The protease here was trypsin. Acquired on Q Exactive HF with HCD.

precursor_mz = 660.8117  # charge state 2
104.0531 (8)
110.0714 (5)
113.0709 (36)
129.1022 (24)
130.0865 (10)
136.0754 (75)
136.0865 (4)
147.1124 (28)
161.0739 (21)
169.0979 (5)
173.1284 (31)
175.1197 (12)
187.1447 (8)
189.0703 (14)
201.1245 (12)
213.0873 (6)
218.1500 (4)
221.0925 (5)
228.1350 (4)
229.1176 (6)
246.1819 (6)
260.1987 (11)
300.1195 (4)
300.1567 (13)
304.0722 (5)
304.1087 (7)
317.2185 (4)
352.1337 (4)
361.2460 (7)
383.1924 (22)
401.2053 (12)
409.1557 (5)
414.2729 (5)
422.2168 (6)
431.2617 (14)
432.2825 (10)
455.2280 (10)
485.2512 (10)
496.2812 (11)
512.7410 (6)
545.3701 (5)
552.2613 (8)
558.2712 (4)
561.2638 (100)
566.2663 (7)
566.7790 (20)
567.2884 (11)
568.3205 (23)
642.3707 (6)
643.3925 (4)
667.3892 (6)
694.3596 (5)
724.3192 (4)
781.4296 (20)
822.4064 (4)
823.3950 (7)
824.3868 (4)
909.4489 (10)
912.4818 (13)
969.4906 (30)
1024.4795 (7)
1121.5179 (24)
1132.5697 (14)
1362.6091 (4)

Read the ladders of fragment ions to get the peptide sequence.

The neutral mass of the precursor (m/z 660.8117, 2+) is 1319.609 Da.

The y-ion series, read from the C-terminus, with a start of 19.018 (water plus a proton):
y1 147.1124: +128.0946 = K
y2 246.1819: +99.0695 = V
y3 317.2185: +71.0366 = A
y4 431.2617: +114.0432 = N
y5 568.3205: +137.0588 = H
y6 667.3892: +99.0687 = V
y7 781.4296: +114.0404 = N
y8 912.4818: +131.0522 = M
y9 969.4906: +57.0088 = G
y10 1132.5697: +163.0791 = Y
Delta (MH+ - last y): 188.05 = a gap (could be G + M, in either order)

From the N-terminus, the b series, with one proton (1.007) as its origin:
b2 189.0703: +188.0630 = a gap (could be G + M, or S + T, in either order)
b3 352.1337: +163.0634 = Y
b4 409.1557: +57.0220 = G

So far the sequence reads [188.0630]YGMNVHNAVK, with masses in place of the unread parts.

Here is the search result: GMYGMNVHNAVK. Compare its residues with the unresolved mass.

188.0630: GM, 188.062 by calculation
The peptide's calculated mass is 1319.611 Da.

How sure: almost certain, 99%
Matched peaks:
104.05 imm. M
110.07 imm. H
129.10 y1-H2O+
130.09 y1-NH3+
136.08 imm. Y
147.11 y1+
161.07 a2+
189.07 b2+
221.09 YG internal
246.18 y2+
317.22 y3+
352.13 b3+
409.16 b4+
422.22 VHNA internal
431.26 y4+
485.25 y9++
558.27 y10-NH3++
566.78 y10++
568.32 y5+
667.39 y6+
781.43 y7+
912.48 y8+
969.49 y9+
1132.57 y10+